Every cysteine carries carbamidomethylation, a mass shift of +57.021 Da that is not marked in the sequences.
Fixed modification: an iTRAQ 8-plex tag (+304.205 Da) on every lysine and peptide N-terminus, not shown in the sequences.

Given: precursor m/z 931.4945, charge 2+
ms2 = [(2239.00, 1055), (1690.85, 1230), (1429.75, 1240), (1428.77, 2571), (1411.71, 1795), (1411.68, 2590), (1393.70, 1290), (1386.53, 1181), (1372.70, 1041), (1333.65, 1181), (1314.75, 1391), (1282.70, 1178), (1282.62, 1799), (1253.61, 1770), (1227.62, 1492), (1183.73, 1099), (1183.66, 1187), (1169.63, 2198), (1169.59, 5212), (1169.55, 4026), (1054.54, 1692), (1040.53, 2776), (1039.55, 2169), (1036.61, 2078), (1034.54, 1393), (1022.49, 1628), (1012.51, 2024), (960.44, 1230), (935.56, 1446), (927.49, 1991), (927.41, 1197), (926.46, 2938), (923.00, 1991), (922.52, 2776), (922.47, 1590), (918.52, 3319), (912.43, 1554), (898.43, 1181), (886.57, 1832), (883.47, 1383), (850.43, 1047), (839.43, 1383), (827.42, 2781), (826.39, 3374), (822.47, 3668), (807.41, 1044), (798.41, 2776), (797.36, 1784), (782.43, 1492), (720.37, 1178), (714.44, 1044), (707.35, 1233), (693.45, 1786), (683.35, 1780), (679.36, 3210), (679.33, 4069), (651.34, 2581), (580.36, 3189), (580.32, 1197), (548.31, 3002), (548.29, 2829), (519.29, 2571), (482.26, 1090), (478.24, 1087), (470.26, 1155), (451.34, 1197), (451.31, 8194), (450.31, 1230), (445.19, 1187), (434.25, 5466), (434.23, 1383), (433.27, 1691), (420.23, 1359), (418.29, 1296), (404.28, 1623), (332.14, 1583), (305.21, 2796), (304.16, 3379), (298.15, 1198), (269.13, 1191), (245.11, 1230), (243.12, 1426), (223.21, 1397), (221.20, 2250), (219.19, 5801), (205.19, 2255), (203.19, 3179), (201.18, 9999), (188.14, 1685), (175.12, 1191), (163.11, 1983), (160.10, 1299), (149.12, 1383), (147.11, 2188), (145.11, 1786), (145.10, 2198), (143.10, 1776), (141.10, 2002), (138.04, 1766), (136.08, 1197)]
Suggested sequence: ENMFTLEIEK, 0.99
Mods: only the fixed ones
Chemical formula: C69[13C]14H136N18[15N]2O25S
Theoretical neutral mass: 1861.0117 Da
Mass error: -20.0 ppm
Explained intensity: 35%
Bonds covered: 9 of 9
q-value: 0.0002
From protein: threonine--tRNA ligase (Ahy_B05g078269, A0A444Z6Q5)
Protein's organism: Arachis hypogaea
Precursor neutral mass: 1860.974 Da
Stretches of unproven order: none
Fragment assignments: 305.21 is intact tag | 434.25 is b1+ | 451.31 is y1+ | 548.29 is b2+ | 580.36 is y2+ | 651.34 is a3+ | 679.33 is b3+ | 693.45 is y3+ | 798.41 is a4+ | 822.47 is y4+ | 826.39 is b4+ | 918.52 is y5-NH3+ | 922.52 is p-H2O++ | 923.00 is p-NH3++ | 927.41 is b5+ | 935.56 is y5+ | 1022.49 is b6-H2O+ | 1036.61 is y6+ | 1040.53 is b6+ | 1169.59 is b7+ | 1183.66 is y7+ | 1282.70 is b8+ | 1314.75 is y8+ | 1393.70 is b9-H2O+ | 1411.71 is b9+ | 1428.77 is y9+

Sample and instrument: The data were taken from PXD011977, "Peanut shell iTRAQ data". Organism of origin: Arachis hypogaea. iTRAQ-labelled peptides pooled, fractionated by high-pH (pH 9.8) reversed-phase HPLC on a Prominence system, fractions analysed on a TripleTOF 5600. Conditions of this sample: run type: fraction series; material: shell; extract: high-pH reversed-phase peptide fraction; itraq channels: mixed treatment conditions. The peptides come from proteins digested with trypsin. Tandem mass spectra were obtained on TripleTOF 5600.